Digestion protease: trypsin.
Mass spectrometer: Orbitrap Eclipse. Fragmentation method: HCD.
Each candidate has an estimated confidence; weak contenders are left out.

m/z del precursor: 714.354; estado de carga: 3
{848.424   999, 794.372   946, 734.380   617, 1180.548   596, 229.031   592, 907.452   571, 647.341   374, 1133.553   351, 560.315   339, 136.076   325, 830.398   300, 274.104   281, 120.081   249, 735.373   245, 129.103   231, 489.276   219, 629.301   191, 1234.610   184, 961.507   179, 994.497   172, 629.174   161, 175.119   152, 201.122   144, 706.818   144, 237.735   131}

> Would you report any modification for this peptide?
No.

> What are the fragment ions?
* 175.119 = y1
* 489.276 = y4
* 560.315 = y5
* 647.341 = y6
* 734.380 = y7
* 848.424 = y8
* 961.507 = y9
* 1133.553 = y11
* 1234.610 = y12
* 794.372 = b7
* 907.452 = b8
* 1180.548 = b11
* 120.081 = b2-18^2
* 201.122 = SL internal
* 274.104 = TGD internal

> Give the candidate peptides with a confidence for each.
KQSESSFITGDINSSASLNR
Match probability: 99%
Other possibilities: -